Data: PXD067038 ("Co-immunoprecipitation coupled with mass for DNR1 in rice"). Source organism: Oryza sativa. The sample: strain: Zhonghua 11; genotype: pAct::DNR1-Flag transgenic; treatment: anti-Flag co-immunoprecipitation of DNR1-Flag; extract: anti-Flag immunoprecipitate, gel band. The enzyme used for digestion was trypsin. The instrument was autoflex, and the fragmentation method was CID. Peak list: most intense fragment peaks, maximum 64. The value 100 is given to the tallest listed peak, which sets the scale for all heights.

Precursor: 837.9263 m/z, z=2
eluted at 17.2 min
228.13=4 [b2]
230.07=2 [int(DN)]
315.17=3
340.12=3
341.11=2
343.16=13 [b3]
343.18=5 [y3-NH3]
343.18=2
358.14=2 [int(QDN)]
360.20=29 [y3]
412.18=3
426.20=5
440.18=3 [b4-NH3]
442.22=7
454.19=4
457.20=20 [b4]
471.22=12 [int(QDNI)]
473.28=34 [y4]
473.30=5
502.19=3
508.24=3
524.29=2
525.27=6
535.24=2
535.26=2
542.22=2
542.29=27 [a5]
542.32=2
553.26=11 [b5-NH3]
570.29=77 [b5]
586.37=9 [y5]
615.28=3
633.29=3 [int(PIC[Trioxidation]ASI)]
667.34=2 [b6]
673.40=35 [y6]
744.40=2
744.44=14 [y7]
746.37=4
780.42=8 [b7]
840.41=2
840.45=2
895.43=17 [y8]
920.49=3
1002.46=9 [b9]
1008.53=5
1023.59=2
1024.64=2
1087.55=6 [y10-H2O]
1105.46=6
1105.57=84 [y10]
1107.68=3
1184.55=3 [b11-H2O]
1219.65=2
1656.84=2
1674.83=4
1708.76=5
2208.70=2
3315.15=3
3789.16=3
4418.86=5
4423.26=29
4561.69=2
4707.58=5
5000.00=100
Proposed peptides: {"VQDNIPIC[Trioxidation]ASIIGQR": "90%"}
Modifications: trioxidation on C8 | Elemental formula: C69H119N21O25S | Theoretical neutral mass: 1673.8407 Da | Explained intensity: 63%